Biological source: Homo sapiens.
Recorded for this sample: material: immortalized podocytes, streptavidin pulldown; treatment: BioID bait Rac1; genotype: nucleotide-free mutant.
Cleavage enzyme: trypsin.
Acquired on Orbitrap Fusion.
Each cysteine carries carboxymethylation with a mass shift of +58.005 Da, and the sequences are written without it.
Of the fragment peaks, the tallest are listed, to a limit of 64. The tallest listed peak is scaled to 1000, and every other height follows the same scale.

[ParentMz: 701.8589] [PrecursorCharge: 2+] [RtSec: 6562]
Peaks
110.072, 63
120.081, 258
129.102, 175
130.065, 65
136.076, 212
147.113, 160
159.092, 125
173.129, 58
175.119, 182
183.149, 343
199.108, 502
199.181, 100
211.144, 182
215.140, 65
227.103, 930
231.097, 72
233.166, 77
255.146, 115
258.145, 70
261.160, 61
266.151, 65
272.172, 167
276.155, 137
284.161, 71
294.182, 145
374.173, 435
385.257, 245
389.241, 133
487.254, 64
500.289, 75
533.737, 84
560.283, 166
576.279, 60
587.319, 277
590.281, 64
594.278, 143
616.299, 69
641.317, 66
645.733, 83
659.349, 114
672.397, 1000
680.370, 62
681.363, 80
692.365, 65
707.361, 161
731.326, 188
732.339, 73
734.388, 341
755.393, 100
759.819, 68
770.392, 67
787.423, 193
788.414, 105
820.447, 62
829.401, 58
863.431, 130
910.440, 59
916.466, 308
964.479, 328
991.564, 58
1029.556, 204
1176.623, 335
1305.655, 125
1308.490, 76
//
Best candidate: PEFLEDPSVLT[Formyl]K (prob. 0.90)
Mods: formylation on T11
Elemental formula: C64H99N13O22
Mass error: +0.3 ppm
Share of listed intensity explained: 52%
Bond coverage: 9 of 11
Source protein: Lamina-associated polypeptide 2, isoform alpha (TMPO, P42166)
Observed mass: 1401.703 Da
Stretches of unproven order: P7-V9
Peaks accounted for:
  120.081 Imm-F
  129.102 y1-H2O
  147.113 y1
  199.108 a2
  227.103 b2
  233.166 int FL-CO
  258.145 y2-H2O
  261.160 int FL
  266.151 int PSV-H2O
  276.155 y2
  284.161 int PSV
  374.173 b3
  389.241 y3
  487.254 b4
  616.299 b5
  672.397 y6
  731.326 b6
  770.392 y7-NH3
  787.423 y7
  916.466 y8
  1029.556 y9
  1176.623 y10
  1305.655 y11